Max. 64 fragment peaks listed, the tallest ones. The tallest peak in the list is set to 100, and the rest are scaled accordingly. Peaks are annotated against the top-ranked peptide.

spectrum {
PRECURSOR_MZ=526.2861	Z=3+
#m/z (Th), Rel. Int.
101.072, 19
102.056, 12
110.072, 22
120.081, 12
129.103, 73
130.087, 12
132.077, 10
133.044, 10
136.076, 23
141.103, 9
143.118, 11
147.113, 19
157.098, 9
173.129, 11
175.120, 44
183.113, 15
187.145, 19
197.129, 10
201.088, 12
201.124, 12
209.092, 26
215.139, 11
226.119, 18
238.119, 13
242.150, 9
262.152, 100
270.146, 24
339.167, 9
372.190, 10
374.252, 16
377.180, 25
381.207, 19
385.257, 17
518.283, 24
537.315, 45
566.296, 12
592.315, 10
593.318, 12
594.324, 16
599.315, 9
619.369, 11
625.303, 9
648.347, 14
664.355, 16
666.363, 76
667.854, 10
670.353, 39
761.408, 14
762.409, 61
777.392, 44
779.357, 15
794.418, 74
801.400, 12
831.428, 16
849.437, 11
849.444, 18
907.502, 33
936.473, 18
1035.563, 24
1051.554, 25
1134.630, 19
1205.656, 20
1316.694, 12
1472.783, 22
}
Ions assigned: {"y(1)": 175.120, "y(3)": 374.252, "y(4)": 537.315, "y(5)": 666.363, "y(6)": 794.418, "y(7)": 907.502, "y(9)": 1035.563, "y(9)(2+)": 518.283, "y(10)": 1134.630, "y(11)": 1205.656, "y(12)(2+)": 667.854, "b(3)": 372.190, "b(6)": 599.315, "b(7)": 670.353, "y(5)-H2O": 648.347, "y(6)-NH3": 777.392, "y(12)-H2O": 1316.694, "b(2)-NH3": 226.119, "VG-CO internal": 129.103, "VG internal": 157.098, "EA internal": 201.088, "LQ internal": 242.150, "imm Q": 101.072, "imm E": 102.056, "imm Y": 136.076}
Interpretation: NKEAVGALQEYAKR (0.98)
Modified residues: none
Molecular formula: C68H113N21O22
Theoretical neutral mass: 1575.8369 Da
Explained intensity: 49%
Cleavages seen: 11 of 13
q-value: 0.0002
Protein match: Kinesin-like protein (Tb10.61.1750, Q388B7)
Position in protein: 346-359
Residues the ladder does not order: N1-K2, A12-K13

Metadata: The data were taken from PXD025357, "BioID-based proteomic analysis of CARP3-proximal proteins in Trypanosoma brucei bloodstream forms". Source species: Trypanosoma brucei. Experimental condition: material: cells; time: bloodstream form. Proteins were proteolysed with trypsin. Note that the instrument was Q Exactive. Peaks come from MaxQuant's processed lists, in which most multiply charged fragments are given as 1+.